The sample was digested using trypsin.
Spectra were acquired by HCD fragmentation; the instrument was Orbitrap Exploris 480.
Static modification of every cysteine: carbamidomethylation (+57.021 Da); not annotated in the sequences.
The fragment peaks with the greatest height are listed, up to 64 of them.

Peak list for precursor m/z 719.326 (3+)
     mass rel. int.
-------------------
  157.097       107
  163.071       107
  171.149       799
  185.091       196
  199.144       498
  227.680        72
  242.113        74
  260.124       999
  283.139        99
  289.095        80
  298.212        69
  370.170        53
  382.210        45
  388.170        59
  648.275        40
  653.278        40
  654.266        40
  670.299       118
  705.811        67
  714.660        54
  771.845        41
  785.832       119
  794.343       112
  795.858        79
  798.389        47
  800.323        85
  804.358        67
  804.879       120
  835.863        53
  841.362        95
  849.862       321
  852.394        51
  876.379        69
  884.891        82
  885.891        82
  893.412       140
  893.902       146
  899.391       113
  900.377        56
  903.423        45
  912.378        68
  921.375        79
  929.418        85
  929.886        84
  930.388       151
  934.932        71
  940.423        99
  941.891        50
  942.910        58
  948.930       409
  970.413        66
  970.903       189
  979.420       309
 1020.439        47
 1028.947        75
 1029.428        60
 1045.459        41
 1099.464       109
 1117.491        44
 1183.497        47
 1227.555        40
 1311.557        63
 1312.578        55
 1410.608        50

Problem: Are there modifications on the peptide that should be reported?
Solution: None.

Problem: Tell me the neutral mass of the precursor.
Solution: Subtract 1.00728 from the m/z and multiply the result by 3: 2154.956 Da.

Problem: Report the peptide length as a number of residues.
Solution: A total of 19 residues.

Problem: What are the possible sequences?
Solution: VVVCQEHSCKPGQVCQPSG, probability 99%

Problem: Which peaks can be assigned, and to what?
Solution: 157.097 int(PS-CO), 163.071 y2, 171.149 a2, 185.091 int(PS), 199.144 b2, 242.113 y3-H2O, 260.124 y3, 283.139 int(PGQ), 289.095 int(CQ), 298.212 b3, 370.170 y4-H2O, 382.210 int(PGQV), 653.278 y17^3+, 670.299 int(PGQVCQ), 785.832 y14^2+, 804.879 b14^2+, 841.362 y15-NH3^2+, 849.862 y15^2+, 852.394 b7, 876.379 b15-NH3^2+, 884.891 b15^2+, 912.378 y9-NH3, 921.375 y16-NH3^2+, 929.418 y9, 929.886 y16^2+, 930.388 y16^2+ isotope, 940.423 b16-NH3^2+, 948.930 b16^2+, 970.413 y17-H2O^2+, 970.903 y17-NH3^2+, 979.420 y17^2+, 1020.439 y18-NH3^2+, 1028.947 y18^2+, 1099.464 b9, 1227.555 b10